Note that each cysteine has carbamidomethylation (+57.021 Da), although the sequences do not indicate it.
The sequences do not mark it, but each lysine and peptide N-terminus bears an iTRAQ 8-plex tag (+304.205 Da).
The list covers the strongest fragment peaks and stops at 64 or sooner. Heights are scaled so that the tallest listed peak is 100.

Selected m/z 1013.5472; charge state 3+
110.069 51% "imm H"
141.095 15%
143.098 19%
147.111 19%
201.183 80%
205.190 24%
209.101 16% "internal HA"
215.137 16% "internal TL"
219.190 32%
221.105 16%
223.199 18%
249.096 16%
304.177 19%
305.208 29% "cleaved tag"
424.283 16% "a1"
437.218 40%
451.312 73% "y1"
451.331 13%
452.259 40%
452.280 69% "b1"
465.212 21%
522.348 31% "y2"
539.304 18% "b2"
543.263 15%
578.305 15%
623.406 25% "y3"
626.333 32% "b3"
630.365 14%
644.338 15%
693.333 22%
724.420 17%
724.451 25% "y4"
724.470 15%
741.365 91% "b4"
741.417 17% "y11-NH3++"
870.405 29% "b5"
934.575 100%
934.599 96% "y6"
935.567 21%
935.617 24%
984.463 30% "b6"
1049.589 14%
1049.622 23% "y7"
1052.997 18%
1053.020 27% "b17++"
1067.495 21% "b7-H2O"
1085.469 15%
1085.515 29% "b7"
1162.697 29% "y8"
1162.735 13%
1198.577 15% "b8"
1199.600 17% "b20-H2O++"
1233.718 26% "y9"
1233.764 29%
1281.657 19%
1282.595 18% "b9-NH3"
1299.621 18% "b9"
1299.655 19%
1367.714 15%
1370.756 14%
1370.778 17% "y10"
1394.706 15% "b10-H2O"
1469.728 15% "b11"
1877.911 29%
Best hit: FSSN(deam)ENTLTLGAQHALDPLTTAK
Reliability: 99%
Mods: deamidation on N4
Monoisotopic mass: 3037.6182 Da
Mass error: +0.5 ppm
Matched intensity: 54%
Cleavages seen: 19 of 22
Precursor neutral mass: 3037.620 Da
Order not fixed by the main ion series: L10-G11, A12-Q13, P18-L19

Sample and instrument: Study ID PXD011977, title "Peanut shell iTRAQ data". The origin of the sample is Arachis hypogaea. Experimental condition: run type: fraction series; material: shell; extract: high-pH reversed-phase peptide fraction; itraq channels: mixed treatment conditions. The peptides come from proteins digested with trypsin. For these measurements the instrument was TripleTOF 5600.